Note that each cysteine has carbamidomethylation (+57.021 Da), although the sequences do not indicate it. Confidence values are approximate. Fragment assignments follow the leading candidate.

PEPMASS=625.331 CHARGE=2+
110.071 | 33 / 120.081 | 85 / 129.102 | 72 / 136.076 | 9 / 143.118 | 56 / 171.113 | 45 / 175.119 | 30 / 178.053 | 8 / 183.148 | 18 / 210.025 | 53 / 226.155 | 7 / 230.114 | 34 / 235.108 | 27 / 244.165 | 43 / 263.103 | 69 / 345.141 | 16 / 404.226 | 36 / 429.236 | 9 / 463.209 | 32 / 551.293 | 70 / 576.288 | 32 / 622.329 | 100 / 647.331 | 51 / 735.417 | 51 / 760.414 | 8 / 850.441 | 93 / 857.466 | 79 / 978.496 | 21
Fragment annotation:
120.081,imm. F
143.118,a2
171.113,b2
175.119,y1
230.114,internal-TQ
244.165,a3
345.141,internal-TQD
404.226,y4
551.293,y5
622.329,y6
735.417,y7
850.441,y8
978.496,y9
Best match: GLTQDLAFGTAR, 0.99
PTMs: none
Formula: C54H88N16O18
Monoisotopic mass: 1248.6463 Da
Intensity explained: 57%
Source protein: Ribosomal RNA small subunit methyltransferase B (rsmB, Q88RR3)
Precursor neutral mass: 1248.647 Da
Stretches of unproven order: G1-L2, G9-A11
Probable co-eluting peptide: FDEPLALACGR [z=2] - b2 263.103, y4 463.209, y5 576.288, y6 647.331, y7 760.414, y8 857.466

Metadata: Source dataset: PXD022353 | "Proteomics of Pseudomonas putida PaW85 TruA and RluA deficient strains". The sample originates from Pseudomonas putida KT2440. Recorded for this sample: strain: PaW85 (KT2440 isogenic); material: whole cells; genotype: truA deletion; medium: M9 glucose + casamino acids; time: mid-log phase. Peptides were produced with trypsin as the protease. Acquired on LTQ Orbitrap XL.